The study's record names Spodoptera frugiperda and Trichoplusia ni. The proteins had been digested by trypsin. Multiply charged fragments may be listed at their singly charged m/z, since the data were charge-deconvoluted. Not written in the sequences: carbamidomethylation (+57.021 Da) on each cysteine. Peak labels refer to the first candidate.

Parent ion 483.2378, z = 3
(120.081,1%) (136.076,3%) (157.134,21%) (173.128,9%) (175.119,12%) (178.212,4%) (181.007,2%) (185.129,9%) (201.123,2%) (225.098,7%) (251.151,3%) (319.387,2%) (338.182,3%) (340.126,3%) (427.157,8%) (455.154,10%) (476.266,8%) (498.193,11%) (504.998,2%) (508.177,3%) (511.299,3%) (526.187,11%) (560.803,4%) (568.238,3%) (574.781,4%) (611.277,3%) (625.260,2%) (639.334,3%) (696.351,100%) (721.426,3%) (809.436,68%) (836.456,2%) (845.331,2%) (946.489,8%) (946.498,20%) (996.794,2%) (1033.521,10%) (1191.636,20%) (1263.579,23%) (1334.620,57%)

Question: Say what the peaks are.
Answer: {"y1 +R": 175.119, "y4 +GMI": 476.266, "y5 +Y": 639.334, "y6 +G": 696.351, "y7 +L": 809.436, "y8 +H": 946.489, "y9 +S": 1033.521, "y10 2+ +D": 574.781, "y11 +D": 1263.579, "y12 +A": 1334.620, "b2 +LA": 185.129, "a2": 157.134, "int. SH": 225.098, "int. HL": 251.151, "int. SHL": 338.182, "int. DSH": 340.126, "int. DDSH": 455.154, "immonium Y": 136.076}

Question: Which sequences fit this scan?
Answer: LADDSHLGYGMIR
Assignment confidence: very strong

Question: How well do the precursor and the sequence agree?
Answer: -0.7 ppm, based on a calculated m/z of 483.2381.

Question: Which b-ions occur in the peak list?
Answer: b2.